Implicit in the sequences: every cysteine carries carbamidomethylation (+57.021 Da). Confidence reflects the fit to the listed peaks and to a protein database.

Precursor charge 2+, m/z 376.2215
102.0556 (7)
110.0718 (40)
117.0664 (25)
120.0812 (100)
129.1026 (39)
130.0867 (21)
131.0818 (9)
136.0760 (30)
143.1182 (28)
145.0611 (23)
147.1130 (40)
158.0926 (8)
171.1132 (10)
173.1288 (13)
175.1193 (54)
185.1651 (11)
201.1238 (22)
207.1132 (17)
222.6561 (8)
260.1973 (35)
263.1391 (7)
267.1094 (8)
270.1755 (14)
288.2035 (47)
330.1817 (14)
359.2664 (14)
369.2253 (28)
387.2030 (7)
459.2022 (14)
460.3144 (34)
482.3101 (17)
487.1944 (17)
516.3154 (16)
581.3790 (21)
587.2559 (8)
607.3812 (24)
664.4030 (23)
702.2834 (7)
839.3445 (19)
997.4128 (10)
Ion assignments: 147.1130 -> y1 +K, 260.1973 -> y2 +L, 359.2664 -> y3 +V, 460.3144 -> y4 +T, 607.3812 -> y5 +F, 664.4030 -> y6 +G, 145.0611 -> b2 +SG, 129.1026 -> y1-H2O, 130.0867 -> y1-NH3, 117.0664 -> a2, 120.0812 -> imm. F
Best hit: SGFTVLK (99%)
PTMs: none
Theoretical neutral mass: 750.4276 Da
Precursor mass error: +1.1 ppm
Intensity explained: 43%
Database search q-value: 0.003

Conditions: The biological material was derived from Trypanosoma brucei. Digestion protease: trypsin. Mass spectrometer used: Q Exactive. Where isotope peaks gave a fragment's charge, it was converted to its singly charged m/z.